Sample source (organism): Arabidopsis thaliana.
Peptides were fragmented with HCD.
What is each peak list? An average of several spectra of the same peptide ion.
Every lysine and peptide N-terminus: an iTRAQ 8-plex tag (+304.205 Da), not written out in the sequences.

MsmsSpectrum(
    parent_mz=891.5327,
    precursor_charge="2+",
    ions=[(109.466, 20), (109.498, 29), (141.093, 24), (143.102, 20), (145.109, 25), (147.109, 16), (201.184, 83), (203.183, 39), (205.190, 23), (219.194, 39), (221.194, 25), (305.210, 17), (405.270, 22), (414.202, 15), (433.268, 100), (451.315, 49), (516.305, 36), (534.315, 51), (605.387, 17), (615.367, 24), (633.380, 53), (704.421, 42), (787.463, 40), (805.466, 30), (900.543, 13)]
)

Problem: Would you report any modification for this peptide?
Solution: No, none to report.

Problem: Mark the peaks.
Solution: y1 +K = 451.315; b1 +Q = 433.268; b2 +T = 534.315; b3 +V = 633.380; b4 +A = 704.421; b5 +T = 805.466; b2-H2O = 516.305; b3-H2O = 615.367; b5-H2O = 787.463; b6-H2O = 900.543; a1 = 405.270; a3 = 605.387; int LGEN = 414.202; cleaved tag = 305.210

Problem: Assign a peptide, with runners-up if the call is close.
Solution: QTVATLGENIK, very strong, 99%